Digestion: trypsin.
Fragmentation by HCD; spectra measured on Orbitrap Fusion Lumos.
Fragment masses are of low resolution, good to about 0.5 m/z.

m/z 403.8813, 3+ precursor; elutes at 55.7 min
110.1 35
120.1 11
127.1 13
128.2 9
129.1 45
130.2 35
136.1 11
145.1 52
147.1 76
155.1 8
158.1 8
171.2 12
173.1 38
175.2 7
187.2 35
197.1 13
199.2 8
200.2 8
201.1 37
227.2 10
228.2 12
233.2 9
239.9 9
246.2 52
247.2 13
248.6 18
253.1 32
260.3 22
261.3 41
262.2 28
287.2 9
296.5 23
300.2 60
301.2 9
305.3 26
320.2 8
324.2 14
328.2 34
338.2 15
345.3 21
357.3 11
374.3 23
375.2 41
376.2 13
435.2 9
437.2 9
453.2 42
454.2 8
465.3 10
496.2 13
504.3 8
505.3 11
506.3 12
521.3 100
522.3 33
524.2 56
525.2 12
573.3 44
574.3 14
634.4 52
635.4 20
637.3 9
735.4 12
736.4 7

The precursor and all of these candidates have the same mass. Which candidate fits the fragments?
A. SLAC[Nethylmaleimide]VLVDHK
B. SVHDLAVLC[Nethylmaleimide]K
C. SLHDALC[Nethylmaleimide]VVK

Best fit: C

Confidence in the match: 99%
Peak assignments: y1 147.1 | y2 246.2 | y3 345.3 | y4 573.3 | y4^2 287.2 | y7^2 437.2 | y8^2 505.3 | y9^3 375.2 | b2 201.1 | b3 338.2 | b4 453.2 | b4^2 227.2 | b5 524.2 | b6 637.3 | y1-H2O 129.1 | y2-H2O 228.2 | b3-H2O 320.2 | b4-H2O 435.2 | b5-H2O 506.3 | a2 173.1 | imm. H 110.1 | b4+i 454.2 | b5+i 525.2 | y4+i 574.3